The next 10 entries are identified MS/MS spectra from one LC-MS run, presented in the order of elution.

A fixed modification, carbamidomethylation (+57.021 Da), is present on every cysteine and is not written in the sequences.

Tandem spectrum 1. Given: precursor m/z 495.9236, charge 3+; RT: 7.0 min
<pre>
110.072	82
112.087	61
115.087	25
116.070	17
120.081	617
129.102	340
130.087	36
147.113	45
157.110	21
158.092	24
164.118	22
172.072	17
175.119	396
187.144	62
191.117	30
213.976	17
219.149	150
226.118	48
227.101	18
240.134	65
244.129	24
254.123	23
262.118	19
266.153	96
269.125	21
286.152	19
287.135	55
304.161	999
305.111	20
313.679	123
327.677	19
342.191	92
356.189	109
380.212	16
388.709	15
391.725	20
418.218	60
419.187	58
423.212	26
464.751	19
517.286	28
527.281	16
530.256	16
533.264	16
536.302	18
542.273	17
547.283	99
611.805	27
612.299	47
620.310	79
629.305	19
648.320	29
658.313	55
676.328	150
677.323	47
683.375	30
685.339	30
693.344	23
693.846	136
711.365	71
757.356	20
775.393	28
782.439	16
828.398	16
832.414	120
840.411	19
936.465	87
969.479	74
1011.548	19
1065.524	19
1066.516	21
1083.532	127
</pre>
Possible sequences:
* VFNRHGVEKDER	confident, 99%
PTMs: none
Precursor mass error: +0.4 ppm
Explained intensity: 67%
Identified fragments:
y1 175.119
y2 304.161
y3 419.187
y4 547.283
y5 676.328
y6 775.393
y7 832.414
y8 969.479
y10(2+) 620.310
y11(2+) 693.846
b4 517.286
b5(2+) 327.677
b6 711.365
b6(2+) 356.189
y1-18 157.110
y1-17 158.092
y2-18 286.152
y2-17 287.135
y4-17 530.256
y5-18 658.313
y10-17(2+) 611.805
y11-17(2+) 685.339
a2 219.149
a6 683.375
KD internal 244.129
FN internal 262.118
FNR internal 418.218
immonium H 110.072
immonium R-17 112.087
immonium F 120.081

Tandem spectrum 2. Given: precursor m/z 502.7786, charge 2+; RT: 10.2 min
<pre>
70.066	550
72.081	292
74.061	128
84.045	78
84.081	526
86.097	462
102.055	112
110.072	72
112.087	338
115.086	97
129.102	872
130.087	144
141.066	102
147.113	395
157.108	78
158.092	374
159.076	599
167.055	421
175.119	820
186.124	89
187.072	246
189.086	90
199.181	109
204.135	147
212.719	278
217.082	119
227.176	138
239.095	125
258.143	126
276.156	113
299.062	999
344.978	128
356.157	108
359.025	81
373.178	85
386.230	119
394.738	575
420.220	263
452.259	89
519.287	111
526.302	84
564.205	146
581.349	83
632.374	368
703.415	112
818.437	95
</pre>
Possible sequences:
* TDRLVSSAR	confident, 99%
PTMs: none
Precursor mass error: +1.6 ppm
Explained intensity: 38%
Identified fragments:
y1 175.119
y4 420.220
y5 519.287
y6 632.374
y7(2+) 394.738
y8(2+) 452.259
b2 217.082
b3 373.178
y1-18 157.108
y1-17 158.092
y7-17(2+) 386.230
b3-17 356.157
a1 74.061
a2 189.086
immonium V 72.081
immonium L/I 86.097
immonium R-17 112.087

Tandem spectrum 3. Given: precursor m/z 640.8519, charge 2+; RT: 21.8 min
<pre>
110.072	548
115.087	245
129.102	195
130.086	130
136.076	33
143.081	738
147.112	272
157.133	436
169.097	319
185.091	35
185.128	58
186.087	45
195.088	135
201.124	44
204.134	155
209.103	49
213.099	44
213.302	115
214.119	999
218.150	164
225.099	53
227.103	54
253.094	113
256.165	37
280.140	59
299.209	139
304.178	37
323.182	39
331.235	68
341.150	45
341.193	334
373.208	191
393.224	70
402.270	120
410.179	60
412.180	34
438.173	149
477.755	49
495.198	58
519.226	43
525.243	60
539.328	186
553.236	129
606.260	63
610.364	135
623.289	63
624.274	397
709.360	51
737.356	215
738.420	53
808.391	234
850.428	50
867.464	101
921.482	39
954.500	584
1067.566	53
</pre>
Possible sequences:
* AAAISEQAHALAK	confident, 99%
PTMs: none
Precursor mass error: +0.6 ppm
Explained intensity: 60%
Identified fragments:
y1 147.112
y2 218.150
y3 331.235
y4 402.270
y5 539.328
y6 610.364
y7 738.420
y8 867.464
y9 954.500
y9(2+) 477.755
b2 143.081
b3 214.119
y1-18 129.102
y1-17 130.086
y2-17 201.124
y8-17 850.428
a2 115.087
AI-28 internal 157.133
AI internal 185.128
AH internal 209.103
AAI internal 256.165
AHA internal 280.140
AHAL internal 393.224
immonium H 110.072

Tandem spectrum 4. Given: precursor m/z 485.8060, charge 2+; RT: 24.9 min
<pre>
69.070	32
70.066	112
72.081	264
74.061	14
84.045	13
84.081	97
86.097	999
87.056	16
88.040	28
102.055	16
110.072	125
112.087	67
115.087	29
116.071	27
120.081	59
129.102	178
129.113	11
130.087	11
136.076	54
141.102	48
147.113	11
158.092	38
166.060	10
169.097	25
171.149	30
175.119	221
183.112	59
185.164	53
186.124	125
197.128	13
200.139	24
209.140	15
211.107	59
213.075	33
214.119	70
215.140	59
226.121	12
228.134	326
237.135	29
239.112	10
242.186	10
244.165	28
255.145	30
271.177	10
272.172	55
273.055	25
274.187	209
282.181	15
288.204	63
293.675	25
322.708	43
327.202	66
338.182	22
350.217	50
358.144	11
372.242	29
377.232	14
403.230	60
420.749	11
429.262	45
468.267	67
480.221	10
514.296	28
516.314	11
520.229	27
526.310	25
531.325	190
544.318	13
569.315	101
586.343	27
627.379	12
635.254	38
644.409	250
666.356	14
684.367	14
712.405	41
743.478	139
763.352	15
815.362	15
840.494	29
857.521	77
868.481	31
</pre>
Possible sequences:
* INVIKEVR	confident, 99%
PTMs: none
Precursor mass error: +0.3 ppm
Explained intensity: 65%
Identified fragments:
y1 175.119
y2 274.187
y3 403.230
y4 531.325
y5 644.409
y5(2+) 322.708
y6 743.478
y6(2+) 372.242
y7 857.521
y7(2+) 429.262
b2 228.134
b3 327.202
y1-17 158.092
y4-17 514.296
y5-17 627.379
y7-17 840.494
y7-17(2+) 420.749
b2-17 211.107
a2 200.139
NV-28 internal 186.124
NV internal 214.119
IK internal 242.186
immonium V 72.081
immonium E-18 84.045
immonium K-17 84.081
immonium L/I 86.097
immonium N 87.056
immonium E 102.055
immonium R-17 112.087
immonium R 129.113

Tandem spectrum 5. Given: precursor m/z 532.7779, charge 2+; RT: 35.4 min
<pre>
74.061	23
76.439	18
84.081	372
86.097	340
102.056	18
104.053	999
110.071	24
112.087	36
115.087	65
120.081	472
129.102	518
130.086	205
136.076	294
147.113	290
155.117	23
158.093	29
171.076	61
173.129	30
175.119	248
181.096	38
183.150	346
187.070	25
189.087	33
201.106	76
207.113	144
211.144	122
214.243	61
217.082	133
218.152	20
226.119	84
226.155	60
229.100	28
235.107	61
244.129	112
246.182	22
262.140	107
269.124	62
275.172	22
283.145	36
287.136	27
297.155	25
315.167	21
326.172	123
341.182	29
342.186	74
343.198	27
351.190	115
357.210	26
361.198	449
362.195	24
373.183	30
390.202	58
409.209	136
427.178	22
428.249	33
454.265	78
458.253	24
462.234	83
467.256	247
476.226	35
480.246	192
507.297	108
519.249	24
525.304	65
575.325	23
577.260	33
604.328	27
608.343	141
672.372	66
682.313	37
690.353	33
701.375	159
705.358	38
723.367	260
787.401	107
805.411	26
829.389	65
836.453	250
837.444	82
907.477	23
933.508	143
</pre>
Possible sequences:
* MPLDKAFDK	confident, 99%
PTMs: none
Precursor mass error: +3.8 ppm
Explained intensity: 64%
Identified fragments:
y1 147.113
y2 262.140
y3 409.209
y4 480.246
y5 608.343
y6 723.367
y7 836.453
y8 933.508
y8(2+) 467.256
b2 229.100
b3 342.186
y1-18 129.102
y1-17 130.086
y2-18 244.129
y4-18 462.234
y6-18 705.358
y8-18(2+) 458.253
a2 201.106
PL-28 internal 183.150
PL internal 211.144
DKA internal 315.167
PLD internal 326.172
LDKA internal 428.249
PLDK internal 454.265
PLDKA internal 525.304
PLDKAF internal 672.372
immonium K-17 84.081
immonium L/I 86.097
immonium M 104.053
immonium F 120.081

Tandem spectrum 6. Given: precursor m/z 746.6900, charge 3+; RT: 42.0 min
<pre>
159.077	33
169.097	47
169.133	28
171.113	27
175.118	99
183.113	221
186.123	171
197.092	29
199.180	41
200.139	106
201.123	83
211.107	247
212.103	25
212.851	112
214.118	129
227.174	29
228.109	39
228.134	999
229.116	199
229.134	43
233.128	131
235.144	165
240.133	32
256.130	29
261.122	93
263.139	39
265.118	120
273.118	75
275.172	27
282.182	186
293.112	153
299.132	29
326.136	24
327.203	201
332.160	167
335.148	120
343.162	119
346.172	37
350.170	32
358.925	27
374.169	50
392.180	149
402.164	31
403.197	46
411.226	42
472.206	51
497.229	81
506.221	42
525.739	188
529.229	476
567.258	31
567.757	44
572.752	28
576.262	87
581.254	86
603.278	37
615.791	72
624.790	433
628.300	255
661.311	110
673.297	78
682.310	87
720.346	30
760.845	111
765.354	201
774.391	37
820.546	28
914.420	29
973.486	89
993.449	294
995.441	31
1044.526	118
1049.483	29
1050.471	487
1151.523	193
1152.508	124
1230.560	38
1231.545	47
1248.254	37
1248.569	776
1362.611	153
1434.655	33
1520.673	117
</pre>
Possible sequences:
* LNVEYVSANPTGPMHVGHCR	confident, 99%
PTMs: only the fixed ones
Precursor mass error: +0.5 ppm
Explained intensity: 76%
Identified fragments:
y1 175.118
y2 335.148
y3 472.206
y4 529.229
y4(2+) 265.118
y5 628.300
y6 765.354
y8 993.449
y8(2+) 497.229
y9 1050.471
y9(2+) 525.739
y10 1151.523
y10(2+) 576.262
y11 1248.569
y11(2+) 624.790
y12 1362.611
y14 1520.673
y14(2+) 760.845
b2 228.134
b3 327.203
y10-18(2+) 567.258
y11-18 1230.560
y11-17 1231.545
y12-17(2+) 673.297
b2-17 211.107
a2 200.139
SA internal 159.077
NV-28 internal 186.123
VE-28 internal 201.123
NP internal 212.103
NV internal 214.118
VE internal 229.116
YV-28 internal 235.144
PTG internal 256.130
YV internal 263.139
SAN internal 273.118
EY internal 293.112
YVS-18 internal 332.160
NVE internal 343.162
YVS internal 350.170
VEY-18 internal 374.169
VEY internal 392.180
NVEY internal 506.221

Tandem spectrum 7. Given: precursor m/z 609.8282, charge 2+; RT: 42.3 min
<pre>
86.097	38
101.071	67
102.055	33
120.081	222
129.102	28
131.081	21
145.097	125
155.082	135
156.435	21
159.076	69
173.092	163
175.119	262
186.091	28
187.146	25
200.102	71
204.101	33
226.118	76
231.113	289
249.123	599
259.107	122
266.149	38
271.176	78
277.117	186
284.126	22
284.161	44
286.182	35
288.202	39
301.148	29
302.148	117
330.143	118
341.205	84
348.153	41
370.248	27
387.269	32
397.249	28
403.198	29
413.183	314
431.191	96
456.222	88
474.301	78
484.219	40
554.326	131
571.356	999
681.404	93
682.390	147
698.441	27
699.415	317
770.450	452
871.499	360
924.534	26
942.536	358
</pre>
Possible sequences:
* EFATAQPSVIR	confident, 99%
PTMs: none
Precursor mass error: +1.2 ppm
Explained intensity: 83%
Identified fragments:
y1 175.119
y2 288.202
y3 387.269
y4 474.301
y5 571.356
y5(2+) 286.182
y6 699.415
y7 770.450
y8 871.499
y9 942.536
b2 277.117
b3 348.153
y2-17 271.176
y3-17 370.248
y5-17 554.326
y6-18 681.404
y6-17 682.390
y6-18(2+) 341.205
y9-18 924.534
b2-18 259.107
b3-18 330.143
b4-18 431.191
a1 102.055
a2 249.123
AT-28 internal 145.097
AT-18 internal 155.082
AT internal 173.092
AQ internal 200.102
QP internal 226.118
PSV-18 internal 266.149
PSV internal 284.161
TAQ internal 301.148
immonium L/I 86.097
immonium Q 101.071
immonium F 120.081

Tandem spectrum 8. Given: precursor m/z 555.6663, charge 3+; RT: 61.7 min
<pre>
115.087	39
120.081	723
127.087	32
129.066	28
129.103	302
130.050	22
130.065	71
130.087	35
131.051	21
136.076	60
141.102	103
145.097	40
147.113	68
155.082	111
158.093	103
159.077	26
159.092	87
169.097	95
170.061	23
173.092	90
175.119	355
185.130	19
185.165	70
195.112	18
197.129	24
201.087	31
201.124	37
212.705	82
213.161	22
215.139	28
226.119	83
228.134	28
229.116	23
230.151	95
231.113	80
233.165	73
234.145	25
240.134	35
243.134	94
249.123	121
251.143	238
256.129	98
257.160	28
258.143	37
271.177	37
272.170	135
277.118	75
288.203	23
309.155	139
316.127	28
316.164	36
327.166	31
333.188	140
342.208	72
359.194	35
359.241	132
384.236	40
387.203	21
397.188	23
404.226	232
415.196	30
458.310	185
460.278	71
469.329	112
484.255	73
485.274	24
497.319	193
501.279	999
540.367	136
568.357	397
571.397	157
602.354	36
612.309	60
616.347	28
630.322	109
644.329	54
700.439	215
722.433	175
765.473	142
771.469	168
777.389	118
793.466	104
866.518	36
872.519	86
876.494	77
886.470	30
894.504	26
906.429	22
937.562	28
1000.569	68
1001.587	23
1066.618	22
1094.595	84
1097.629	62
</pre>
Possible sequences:
* RLNLAPGATAEIVALR	confident, 99%
PTMs: none
Precursor mass error: +2.2 ppm
Explained intensity: 34%
Identified fragments:
y1 175.119
y2 288.203
y3 359.241
y4 458.310
y5 571.397
y6 700.439
y7 771.469
y8 872.519
y10 1000.569
y11 1097.629
b3 384.236
b4 497.319
b5 568.357
b7 722.433
b8 793.466
b9 894.504
b11 1094.595
y1-17 158.093
y2-17 271.177
y3-17 342.208
b2-17(2+) 127.087
b9-18 876.494
a8 765.473
a9 866.518
APG internal 226.119
PGAT internal 327.166

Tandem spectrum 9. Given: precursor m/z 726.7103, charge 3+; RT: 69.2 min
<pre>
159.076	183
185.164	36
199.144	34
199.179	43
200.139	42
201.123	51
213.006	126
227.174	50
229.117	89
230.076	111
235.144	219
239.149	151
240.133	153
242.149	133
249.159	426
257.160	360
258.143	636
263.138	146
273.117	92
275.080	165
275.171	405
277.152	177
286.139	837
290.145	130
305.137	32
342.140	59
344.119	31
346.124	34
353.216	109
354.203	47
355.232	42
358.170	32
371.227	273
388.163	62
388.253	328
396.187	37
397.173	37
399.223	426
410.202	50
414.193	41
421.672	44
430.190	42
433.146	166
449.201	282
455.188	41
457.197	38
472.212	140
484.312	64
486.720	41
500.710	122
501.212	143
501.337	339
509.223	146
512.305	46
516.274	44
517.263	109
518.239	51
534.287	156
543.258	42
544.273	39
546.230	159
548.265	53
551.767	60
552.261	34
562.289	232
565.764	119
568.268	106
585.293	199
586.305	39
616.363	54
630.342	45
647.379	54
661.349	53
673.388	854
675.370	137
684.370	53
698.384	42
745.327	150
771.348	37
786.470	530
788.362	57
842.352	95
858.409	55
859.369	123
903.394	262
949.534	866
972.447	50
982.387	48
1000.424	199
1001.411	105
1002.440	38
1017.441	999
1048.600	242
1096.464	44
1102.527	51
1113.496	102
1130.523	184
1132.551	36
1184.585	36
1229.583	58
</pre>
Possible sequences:
* SANCLKNDNIVYIGDLIQK	confident, 99%
PTMs: only the fixed ones
Precursor mass error: -2.7 ppm
Explained intensity: 76%
Identified fragments:
y2 275.171
y3 388.253
y4 501.337
y5 616.363
y6 673.388
y7 786.470
y8 949.534
y9 1048.600
b2 159.076
b3 273.117
b4 433.146
b5 546.230
b7 788.362
b8 903.394
b9 1017.441
b9(2+) 509.223
b10 1130.523
b10(2+) 565.764
b11 1229.583
y2-18 257.160
y2-17 258.143
y3-17 371.227
y4-17 484.312
b7-17 771.348
b9-17 1000.424
b9-17(2+) 500.710
b10-17 1113.496
a5 518.239
a10 1102.527
LI-28 internal 199.179
DL-28 internal 201.123
LI internal 227.174
DL internal 229.117
ND internal 230.076
VY-28 internal 235.144
IQ internal 242.149
YI-28 internal 249.159
VY internal 263.138
NC internal 275.080
YI internal 277.152
IGD internal 286.139
NDN internal 344.119
LIQ internal 355.232
KND internal 358.170
NCL internal 388.163
IGDL internal 399.223
YIGD internal 449.201
KNDN internal 472.212
b9-17(2+) M+1 501.212

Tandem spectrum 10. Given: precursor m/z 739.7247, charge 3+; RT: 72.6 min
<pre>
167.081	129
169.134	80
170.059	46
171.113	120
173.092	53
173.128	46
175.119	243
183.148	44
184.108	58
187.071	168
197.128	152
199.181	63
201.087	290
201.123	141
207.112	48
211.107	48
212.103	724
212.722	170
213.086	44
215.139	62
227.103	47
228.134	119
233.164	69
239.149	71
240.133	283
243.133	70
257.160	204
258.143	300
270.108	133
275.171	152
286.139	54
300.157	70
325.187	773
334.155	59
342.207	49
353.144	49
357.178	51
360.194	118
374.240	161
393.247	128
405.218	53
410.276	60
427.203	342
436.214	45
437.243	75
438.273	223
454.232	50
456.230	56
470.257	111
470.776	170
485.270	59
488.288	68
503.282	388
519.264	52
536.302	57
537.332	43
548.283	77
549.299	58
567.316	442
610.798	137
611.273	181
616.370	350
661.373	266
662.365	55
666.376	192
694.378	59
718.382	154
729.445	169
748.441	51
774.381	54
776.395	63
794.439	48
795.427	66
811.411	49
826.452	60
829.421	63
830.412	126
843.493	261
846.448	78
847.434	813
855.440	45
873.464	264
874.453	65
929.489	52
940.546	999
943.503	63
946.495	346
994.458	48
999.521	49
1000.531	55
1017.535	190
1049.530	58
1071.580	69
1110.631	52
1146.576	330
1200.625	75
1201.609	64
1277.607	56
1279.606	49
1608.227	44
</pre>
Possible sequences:
* KQFGSIGEVAEMPNLIEVQK	confident, 99%
PTMs: none
Precursor mass error: +0.5 ppm
Explained intensity: 69%
Identified fragments:
y2 275.171
y3 374.240
y4 503.282
y5 616.370
y6 729.445
y7 843.493
y8 940.546
y8(2+) 470.776
y9 1071.580
y9(2+) 536.302
y10 1200.625
b2 257.160
b5 548.283
b6 661.373
b7 718.382
b8 847.434
b9 946.495
b10 1017.535
b11 1146.576
b12 1277.607
y2-17 258.143
y4-18 485.270
b2-18 239.149
b2-17 240.133
b8-18 829.421
b8-17 830.412
b10-18 999.521
IG internal 171.113
AE-28 internal 173.092
SI-28 internal 173.128
PN-28 internal 184.108
GE internal 187.071
AE internal 201.087
SI internal 201.123
PN internal 212.103
IE-28 internal 215.139
NL internal 228.134
IE internal 243.133
GEV internal 286.139
IGE internal 300.157
PNL internal 325.187
EVQ internal 357.178
PNLI internal 438.273
MPNL internal 456.230
NLIE internal 470.257
PNLIE internal 567.316
b10-18 M+1 1000.531

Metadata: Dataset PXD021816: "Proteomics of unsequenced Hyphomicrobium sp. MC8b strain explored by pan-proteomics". Species: Hyphomicrobium sp. MC8b. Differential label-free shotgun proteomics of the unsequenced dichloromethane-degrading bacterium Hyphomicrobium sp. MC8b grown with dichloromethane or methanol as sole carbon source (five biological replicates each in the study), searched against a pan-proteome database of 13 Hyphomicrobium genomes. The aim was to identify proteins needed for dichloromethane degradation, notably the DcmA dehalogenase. Conditions of this sample: strain: MC8b; material: cells; medium: mineral minimal medium; time: exponential phase; genome: PRJEB40967. Protease for the digest: trypsin. The data come from Q Exactive HF.